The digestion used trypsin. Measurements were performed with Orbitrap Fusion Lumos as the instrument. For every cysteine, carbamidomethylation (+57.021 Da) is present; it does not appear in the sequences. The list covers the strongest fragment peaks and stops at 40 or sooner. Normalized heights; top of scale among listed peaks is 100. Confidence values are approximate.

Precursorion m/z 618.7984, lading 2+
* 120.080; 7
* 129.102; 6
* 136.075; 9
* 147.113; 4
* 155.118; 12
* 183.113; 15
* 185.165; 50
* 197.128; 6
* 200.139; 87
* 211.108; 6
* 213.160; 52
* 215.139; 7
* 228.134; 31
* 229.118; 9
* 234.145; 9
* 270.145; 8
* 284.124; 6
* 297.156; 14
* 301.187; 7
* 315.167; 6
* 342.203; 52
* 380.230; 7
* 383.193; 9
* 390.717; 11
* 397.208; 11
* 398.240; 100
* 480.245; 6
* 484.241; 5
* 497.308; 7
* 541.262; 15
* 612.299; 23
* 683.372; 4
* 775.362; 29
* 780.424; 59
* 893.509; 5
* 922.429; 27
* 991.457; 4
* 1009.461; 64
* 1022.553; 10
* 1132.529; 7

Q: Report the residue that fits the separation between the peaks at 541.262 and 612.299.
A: The step is 71.037; alanine (A) has residue mass 71.037 and matches it.

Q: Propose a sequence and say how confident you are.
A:
#1 NLSFYAGSYSK - 99%

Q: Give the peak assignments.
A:
- 147.113: y1
- 234.145: y2
- 397.208: y3
- 484.241: y4
- 541.262: y5
- 612.299: y6
- 775.362: y7
- 922.429: y8
- 1009.461: y9
- 228.134: b2
- 315.167: b3
- 129.102: y1-H2O
- 991.457: y9-H2O
- 211.108: b2-NH3
- 297.156: b3-H2O
- 200.139: a2
- 120.080: imm(F)
- 136.075: imm(Y)

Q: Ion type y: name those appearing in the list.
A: y1, y2, y3, y4, y5, y6, y7, y8 and y9.